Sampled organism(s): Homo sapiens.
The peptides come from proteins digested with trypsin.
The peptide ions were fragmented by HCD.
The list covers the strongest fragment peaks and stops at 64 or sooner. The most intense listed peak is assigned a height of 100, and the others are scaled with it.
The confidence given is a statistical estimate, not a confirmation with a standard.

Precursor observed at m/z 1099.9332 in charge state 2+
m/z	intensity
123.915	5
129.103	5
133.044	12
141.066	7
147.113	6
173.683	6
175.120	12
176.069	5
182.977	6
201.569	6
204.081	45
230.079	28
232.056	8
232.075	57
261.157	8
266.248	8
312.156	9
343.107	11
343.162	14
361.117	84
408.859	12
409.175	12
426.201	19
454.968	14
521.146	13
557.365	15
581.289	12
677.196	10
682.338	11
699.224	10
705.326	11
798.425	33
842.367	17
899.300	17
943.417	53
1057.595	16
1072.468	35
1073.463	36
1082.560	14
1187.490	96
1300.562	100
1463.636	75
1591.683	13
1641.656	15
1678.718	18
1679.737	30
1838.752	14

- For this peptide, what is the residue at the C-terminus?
  R, that is, arginine.

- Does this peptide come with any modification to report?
  Yes, record carbamidomethylation on C1, carbamidomethylation on C4, carbamidomethylation on C12 and carbamidomethylation on C14.

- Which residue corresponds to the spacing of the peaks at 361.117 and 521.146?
  That is a gap of 160.029, so it matches cysteine (C) with carbamidomethylation (residue mass 160.031).

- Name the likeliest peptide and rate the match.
  C(cam)AEC(cam)SQYLDETC(cam)TC(cam)FVR (confidence 99%)

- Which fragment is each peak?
  a1 at 133.044, y1 at 175.120, a2 at 204.081, b2 at 232.075, b3-H2O at 343.107, b3 at 361.117, b4 at 521.146, y4 at 581.289, y5 at 682.338, y6 at 842.367, b7 at 899.300, y7 at 943.417, y8 at 1072.468, y8 M+1 at 1073.463, y9 at 1187.490, y10 at 1300.562, y11 at 1463.636, y12 at 1591.683, y13 at 1678.718, y14 at 1838.752